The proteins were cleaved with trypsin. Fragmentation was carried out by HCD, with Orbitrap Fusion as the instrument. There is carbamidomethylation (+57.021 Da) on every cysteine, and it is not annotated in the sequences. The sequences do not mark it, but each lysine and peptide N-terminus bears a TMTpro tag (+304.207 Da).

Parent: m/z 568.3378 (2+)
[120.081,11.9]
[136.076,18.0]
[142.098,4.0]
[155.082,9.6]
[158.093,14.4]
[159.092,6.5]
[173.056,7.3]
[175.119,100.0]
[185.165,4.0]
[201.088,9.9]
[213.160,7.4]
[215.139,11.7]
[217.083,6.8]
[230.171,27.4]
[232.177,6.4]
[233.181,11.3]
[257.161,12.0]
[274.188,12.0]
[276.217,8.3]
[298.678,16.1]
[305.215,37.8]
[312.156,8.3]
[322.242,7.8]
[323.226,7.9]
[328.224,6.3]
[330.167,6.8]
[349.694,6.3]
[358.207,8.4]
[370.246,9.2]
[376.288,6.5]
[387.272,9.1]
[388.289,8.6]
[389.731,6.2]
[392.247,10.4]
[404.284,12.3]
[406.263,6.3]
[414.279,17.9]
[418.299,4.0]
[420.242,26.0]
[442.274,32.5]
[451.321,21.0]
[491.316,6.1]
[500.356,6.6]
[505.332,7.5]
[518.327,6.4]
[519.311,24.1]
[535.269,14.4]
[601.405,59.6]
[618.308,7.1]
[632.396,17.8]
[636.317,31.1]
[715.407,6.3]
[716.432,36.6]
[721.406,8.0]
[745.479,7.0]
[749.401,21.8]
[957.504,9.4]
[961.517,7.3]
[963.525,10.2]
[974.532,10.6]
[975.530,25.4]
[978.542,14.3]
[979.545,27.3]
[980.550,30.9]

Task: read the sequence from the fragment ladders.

Precursor m/z = 568.3378, charge = 2+, neutral mass = 1134.661 Da.

y-ion ladder, read starting at the C-terminus, from H2O plus a proton (19.018):
y1 175.119: +156.101 = R
y2 274.188: +99.069 = V
y3 387.272: +113.084 = L/I
y4 500.356: +113.084 = L/I
y5 601.405: +101.049 = T
y6 716.432: +115.027 = D
Between the last y ion and the whole peptide (MH+): 419.24 = D with the terminal +304.21

The b-ion series, read from the N-terminus, with a start of 1.007 (one proton):
b1 420.242: +419.235 = D with the terminal +304.21
b2 535.269: +115.027 = D
b3 636.317: +101.048 = T
b4 749.401: +113.084 = L/I
Subtract the last b ion from the whole peptide (MH+, less water): 368.26 = a gap (residues unknown)

matched_peptide = DDTLLVR; calculated_mass = 1134.657 Da. The ladders do not distinguish L from I.

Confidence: 0.98
Assignments: 175.119 y1, 601.405 y5, 305.215 tag ion, 716.432 y6, 636.317 b3, 420.242 b1, 749.401 b4, 158.093 y1-NH3, 535.269 b2, 274.188 y2, 257.161 y2-NH3, 392.247 a1, 370.246 y3-NH3, 387.272 y3, 312.156 int. DTL-H2O, 721.406 a4, 618.308 b3-H2O, 330.167 int. DTL, 500.356 y4, 328.224 int. TLL